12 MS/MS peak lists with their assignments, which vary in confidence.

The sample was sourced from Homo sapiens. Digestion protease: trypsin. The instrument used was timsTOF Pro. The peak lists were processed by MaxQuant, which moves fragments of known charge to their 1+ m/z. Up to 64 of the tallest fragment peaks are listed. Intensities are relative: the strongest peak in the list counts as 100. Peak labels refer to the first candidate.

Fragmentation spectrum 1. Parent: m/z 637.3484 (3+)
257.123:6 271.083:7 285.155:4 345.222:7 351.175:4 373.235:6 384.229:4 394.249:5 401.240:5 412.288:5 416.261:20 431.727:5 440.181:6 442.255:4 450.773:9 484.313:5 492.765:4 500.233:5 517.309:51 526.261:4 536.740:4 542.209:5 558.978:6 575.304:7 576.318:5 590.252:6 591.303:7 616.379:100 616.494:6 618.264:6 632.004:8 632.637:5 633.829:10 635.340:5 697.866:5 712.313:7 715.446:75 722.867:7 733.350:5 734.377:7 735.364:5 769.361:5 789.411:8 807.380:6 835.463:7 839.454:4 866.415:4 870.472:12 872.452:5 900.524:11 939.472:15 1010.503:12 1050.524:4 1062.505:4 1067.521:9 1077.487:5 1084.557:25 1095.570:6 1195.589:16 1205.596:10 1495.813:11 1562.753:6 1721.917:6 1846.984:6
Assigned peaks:
ion	m/z
y3	345.222
y10	939.472
y11	1010.503
y15	1495.813
y17^2	870.472
b8	900.524
b8^2	450.773
b12^2	633.829
y17-18	1721.917
b8-17^2	442.255
Match: IGFPLMIKASEGGGGKGIR, carrying a sodium ion in place of a proton (+21.982 Da) at an undetermined site [tentative]

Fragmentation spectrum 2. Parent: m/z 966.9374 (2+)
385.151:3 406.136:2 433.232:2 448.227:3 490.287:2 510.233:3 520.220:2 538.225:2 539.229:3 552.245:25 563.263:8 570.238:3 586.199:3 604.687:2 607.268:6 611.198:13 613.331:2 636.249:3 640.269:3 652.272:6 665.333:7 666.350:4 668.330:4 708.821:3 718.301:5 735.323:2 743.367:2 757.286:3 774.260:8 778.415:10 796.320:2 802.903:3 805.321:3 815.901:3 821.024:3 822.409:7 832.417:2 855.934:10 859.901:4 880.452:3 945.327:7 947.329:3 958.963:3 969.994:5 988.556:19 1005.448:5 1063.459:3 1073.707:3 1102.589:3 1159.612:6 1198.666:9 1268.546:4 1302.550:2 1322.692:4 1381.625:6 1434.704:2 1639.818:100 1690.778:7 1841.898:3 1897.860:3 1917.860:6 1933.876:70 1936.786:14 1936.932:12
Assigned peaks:
ion	m/z
y5	552.245
y6	665.333
y7	778.415
y9	988.556
y10	1102.589
y11	1159.612
y12	1322.692
y13^2	743.367
y15	1639.818
y16^2	855.934
b5	611.198
b6	774.260
b8	945.327
b11	1268.546
b12	1381.625
internal PGYYGN	652.272
Match: C(cys)APGYYGNPLLIGSTC(cam)K [fairly confident]

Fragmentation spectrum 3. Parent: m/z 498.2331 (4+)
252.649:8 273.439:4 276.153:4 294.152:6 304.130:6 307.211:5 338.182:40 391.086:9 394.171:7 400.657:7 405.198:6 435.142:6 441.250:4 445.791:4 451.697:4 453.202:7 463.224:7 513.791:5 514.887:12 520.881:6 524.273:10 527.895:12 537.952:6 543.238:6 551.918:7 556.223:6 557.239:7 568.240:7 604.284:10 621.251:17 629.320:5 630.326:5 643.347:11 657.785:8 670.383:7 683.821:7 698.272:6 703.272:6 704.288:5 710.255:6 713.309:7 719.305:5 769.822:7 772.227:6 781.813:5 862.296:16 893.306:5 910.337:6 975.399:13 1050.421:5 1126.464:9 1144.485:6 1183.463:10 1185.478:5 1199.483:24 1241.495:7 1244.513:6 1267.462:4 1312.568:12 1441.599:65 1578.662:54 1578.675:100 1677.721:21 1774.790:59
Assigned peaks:
ion	m/z
y2	338.182
y3	453.202
y4	568.240
y9	1199.483
y10	1312.568
y11	1441.599
y12	1578.662
y13	1677.721
y14	1774.790
y5-18	710.255
y7-18	910.337
Match: SKPVHELN(deam)REAC(cam)DDYR [fairly confident]

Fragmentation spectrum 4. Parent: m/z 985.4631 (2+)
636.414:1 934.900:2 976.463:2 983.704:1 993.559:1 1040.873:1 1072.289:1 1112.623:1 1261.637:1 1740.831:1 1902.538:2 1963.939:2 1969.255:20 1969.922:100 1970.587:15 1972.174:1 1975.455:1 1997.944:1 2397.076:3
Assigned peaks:
ion	m/z
y5	636.414
prec-18^2	976.463
prec	1969.922
Match: VMC(cam)TAFHDNEETFLKK [tentative]

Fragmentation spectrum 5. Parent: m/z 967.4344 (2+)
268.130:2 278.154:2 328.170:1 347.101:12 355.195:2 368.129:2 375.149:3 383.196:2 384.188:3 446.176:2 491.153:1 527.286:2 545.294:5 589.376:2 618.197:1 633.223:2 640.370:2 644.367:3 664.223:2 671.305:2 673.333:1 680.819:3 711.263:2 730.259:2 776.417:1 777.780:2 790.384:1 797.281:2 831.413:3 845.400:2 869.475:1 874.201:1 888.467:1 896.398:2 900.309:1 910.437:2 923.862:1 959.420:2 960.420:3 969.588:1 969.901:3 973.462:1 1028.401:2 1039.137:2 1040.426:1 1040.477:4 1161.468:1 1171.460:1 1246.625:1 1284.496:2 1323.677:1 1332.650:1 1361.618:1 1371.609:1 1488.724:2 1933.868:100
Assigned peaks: none
Match: none found

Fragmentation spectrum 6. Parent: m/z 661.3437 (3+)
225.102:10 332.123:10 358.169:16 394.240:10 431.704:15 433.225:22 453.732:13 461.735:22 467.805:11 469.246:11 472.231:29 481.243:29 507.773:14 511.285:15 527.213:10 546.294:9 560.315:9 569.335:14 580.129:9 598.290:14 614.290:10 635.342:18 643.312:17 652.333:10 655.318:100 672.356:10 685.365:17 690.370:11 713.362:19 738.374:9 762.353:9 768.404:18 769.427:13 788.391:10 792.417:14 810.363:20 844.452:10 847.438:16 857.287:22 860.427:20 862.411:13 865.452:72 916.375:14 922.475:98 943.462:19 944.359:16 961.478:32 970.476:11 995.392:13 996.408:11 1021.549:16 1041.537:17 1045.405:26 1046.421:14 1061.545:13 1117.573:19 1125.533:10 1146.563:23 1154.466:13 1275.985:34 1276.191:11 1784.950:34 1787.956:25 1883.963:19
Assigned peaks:
ion	m/z
y5	469.246
y6	598.290
y7	655.318
y8	768.404
y9	865.452
y9^2	433.225
y10	922.475
y10^2	461.735
y11	1021.549
y13^2	635.342
b7	713.362
b8	860.427
b9	961.478
b11	1117.573
y9-18	847.438
y14-18^2	690.370
b9-18	943.462
a7	685.365
internal PGSPFQ	614.290
Match: VPGSPFQFTVGPLGEGGAHK [fairly confident]

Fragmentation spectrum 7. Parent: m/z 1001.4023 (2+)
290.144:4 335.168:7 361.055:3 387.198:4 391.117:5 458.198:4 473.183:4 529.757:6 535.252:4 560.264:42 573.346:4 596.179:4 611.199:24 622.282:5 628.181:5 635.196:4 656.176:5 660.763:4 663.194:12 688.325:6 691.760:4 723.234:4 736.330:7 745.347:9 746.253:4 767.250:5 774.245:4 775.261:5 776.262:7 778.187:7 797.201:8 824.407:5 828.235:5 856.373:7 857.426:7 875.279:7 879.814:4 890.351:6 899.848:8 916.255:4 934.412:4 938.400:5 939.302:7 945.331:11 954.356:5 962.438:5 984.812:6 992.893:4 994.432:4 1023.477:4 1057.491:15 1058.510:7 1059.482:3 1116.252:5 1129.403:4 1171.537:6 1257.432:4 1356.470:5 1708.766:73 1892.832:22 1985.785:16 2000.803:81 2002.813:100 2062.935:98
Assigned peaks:
ion	m/z
y4	560.264
y5	688.325
y6	745.347
y9	1057.491
y10	1171.537
y15	1708.766
b3	391.117
b5	611.199
b8	945.331
y7-17	856.373
prec-17^2	992.893
Match: C(cys)APGYYGNPSQGQPC(cam)QR [fairly confident]

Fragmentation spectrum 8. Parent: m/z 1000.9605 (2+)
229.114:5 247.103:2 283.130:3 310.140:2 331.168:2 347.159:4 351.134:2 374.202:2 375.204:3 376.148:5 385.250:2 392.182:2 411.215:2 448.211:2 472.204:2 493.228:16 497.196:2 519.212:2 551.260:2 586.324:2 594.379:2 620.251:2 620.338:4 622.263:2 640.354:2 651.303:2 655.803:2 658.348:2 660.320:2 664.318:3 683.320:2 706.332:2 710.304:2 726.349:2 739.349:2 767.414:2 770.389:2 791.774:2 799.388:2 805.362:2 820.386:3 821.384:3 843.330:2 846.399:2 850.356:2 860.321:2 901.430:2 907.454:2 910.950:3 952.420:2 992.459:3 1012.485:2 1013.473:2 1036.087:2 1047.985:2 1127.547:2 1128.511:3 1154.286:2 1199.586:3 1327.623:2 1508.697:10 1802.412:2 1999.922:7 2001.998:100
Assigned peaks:
ion	m/z
y2	283.130
y6	683.320
y7	820.386
y12^2	706.332
y13	1508.697
y14^2	805.362
b2	229.114
b3	392.182
b4	493.228
y10-18^2	551.260
b16-18^2	901.430
prec-17^2	992.459
Match: VEYTPYEEGLHSVDVTY [fairly confident]

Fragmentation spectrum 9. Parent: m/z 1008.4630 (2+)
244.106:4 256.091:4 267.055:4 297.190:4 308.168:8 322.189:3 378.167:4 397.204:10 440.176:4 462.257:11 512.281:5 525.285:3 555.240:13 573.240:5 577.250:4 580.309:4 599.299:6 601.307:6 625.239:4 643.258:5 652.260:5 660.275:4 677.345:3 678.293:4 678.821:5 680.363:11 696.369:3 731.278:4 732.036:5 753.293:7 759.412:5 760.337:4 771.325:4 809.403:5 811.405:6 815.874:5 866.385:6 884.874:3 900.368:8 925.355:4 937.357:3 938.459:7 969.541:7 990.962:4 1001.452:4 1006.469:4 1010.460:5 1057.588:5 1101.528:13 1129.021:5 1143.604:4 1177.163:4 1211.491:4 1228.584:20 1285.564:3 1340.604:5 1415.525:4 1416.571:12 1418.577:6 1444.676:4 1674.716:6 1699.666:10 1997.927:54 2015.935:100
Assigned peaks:
ion	m/z
y4	462.257
y6	680.363
y7	809.403
y11	1228.584
y12^2	678.821
b6	660.275
b5-18	555.240
b6-17	643.258
b7-17	771.325
Match: QTIDN(deam)SQGAYQEAFDISK [tentative]; or Q(deam)TIDNSQGAYQEAFDISK [doubtful]; or QTIDNSQGAYQ(deam)EAFDISK [doubtful]

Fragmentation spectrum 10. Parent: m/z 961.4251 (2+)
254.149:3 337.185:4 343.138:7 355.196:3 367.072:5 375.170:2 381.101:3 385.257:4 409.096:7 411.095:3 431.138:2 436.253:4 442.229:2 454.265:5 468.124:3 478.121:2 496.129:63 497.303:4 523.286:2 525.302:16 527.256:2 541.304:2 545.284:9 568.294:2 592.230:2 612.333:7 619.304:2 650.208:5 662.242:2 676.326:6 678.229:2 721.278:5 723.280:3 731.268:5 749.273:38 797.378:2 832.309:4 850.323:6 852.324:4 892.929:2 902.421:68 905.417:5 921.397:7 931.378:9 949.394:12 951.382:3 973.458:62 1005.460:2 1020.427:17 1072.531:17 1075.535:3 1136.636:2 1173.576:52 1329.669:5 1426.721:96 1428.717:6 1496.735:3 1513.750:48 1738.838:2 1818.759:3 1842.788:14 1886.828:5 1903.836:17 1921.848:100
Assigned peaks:
ion	m/z
y3	385.257
y4	545.284
y5	676.326
y7	902.421
y8	973.458
y9	1072.531
y10	1173.576
y12	1329.669
y13	1426.721
y14	1513.750
b2	409.096
b3	496.129
b5	650.208
b6	749.273
b7	850.323
b8	949.394
b9	1020.427
y14-17	1496.735
b3-18	478.121
b6-18	731.268
b7-18	832.309
b8-18	931.378
a2	381.101
a6	721.278
a8	921.397
prec	1921.848
internal PGV	254.149
internal PGVT	355.196
internal PGVTV	454.265
internal PGVTVA	525.302
Match: C(cys)WSPGVTVAPEMC(cam)PIR [fairly confident]

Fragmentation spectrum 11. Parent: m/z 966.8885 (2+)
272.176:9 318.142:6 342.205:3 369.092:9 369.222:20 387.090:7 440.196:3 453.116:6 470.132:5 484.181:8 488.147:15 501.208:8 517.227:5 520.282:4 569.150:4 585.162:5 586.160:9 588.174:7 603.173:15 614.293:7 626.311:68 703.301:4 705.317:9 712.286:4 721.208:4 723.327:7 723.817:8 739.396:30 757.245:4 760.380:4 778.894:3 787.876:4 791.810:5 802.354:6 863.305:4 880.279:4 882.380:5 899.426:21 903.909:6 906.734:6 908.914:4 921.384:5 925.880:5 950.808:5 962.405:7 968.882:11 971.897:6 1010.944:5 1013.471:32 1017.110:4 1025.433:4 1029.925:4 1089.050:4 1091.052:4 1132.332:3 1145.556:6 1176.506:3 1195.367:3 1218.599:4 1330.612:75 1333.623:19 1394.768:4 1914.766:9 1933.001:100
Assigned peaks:
ion	m/z
y2	272.176
y3	369.222
y5	626.311
y6	739.396
y7	899.426
y8	1013.471
y11	1330.612
y12^2	723.327
b4	488.147
b5	603.173
b7	757.245
b3-18	369.092
b4-18	470.132
b5-18	585.162
Match: C(cam)EN(-nh3)TDPGYNC(cam)LPC(cam)PPR [leaning]

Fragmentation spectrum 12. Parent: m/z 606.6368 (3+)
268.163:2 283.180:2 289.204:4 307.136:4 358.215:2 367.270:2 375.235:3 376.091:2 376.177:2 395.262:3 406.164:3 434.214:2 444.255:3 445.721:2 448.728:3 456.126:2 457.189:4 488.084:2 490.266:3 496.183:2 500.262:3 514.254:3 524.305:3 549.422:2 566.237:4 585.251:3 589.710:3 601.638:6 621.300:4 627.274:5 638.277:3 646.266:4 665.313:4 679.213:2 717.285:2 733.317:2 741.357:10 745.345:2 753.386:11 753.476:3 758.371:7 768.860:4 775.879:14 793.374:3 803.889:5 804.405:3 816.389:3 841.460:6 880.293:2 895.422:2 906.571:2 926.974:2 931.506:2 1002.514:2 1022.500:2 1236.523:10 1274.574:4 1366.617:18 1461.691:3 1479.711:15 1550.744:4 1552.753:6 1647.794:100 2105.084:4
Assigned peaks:
ion	m/z
y3	375.235
y4	490.266
y5	621.300
y6	758.371
y7	895.422
y10^2	627.274
y11	1366.617
y12	1479.711
y13	1550.744
y13^2	775.879
y14	1647.794
b3	268.163
y3-17	358.215
y10-17	1236.523
y12-18	1461.691
internal HHM	406.164
internal ENDH	496.183
Match: GIPALIENDHHMN(deam)SIR [confident]